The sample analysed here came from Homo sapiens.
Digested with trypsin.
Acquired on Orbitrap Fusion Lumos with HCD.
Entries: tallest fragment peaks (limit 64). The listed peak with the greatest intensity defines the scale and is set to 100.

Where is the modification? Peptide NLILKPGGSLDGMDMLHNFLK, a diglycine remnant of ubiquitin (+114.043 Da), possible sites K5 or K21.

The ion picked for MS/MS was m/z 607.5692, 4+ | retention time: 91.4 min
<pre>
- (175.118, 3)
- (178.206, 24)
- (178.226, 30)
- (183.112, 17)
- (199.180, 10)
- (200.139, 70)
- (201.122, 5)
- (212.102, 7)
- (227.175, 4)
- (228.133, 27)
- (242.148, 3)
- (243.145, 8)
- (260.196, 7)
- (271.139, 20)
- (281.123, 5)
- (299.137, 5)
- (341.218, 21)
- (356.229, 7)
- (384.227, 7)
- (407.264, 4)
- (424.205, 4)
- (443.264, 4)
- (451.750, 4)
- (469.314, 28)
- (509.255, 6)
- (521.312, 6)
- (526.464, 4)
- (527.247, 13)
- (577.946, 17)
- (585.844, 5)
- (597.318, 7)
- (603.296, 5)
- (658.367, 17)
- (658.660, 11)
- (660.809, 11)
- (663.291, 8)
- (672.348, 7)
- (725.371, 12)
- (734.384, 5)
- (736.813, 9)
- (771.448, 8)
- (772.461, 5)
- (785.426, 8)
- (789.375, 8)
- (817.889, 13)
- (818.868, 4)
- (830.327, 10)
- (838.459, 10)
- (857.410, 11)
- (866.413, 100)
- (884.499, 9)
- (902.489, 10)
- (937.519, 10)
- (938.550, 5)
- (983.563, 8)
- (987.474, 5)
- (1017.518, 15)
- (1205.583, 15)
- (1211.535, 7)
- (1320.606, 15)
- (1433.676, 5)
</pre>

Modification site K5, peptide NLILK[GG]PGGSLDGMDMLHNFLK. Supporting ion data: y16^3+ at 577.946, y5 at 658.367 and y16^2+ at 866.413. Fit: K5, not K21.

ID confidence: confident, 99%
Assigned peaks: 260.20 y2, 407.26 y3, 521.31 y4, 658.37 y5, 771.45 y6, 902.49 y7, 451.75 y7^2+, 1017.52 y8, 509.26 y8^2+, 1205.58 y10, 603.30 y10^2+, 1320.61 y11, 660.81 y11^2+, 1433.68 y12, 789.38 y14^2+, 817.89 y15^2+, 866.41 y16^2+, 577.95 y16^3+, 987.47 y17^2+, 658.66 y17^3+, 228.13 b2, 341.22 b3, 857.41 y16-18^2+, 200.14 a2, 183.11 internal-SL-18, 199.18 internal-LI-28, 201.12 internal-SL, 212.10 internal-PGG, 227.18 internal-LI, 299.14 internal-PGGS, 356.23 internal-LK[GG], 469.31 internal-ILK[GG], 527.25 internal-PGGSLD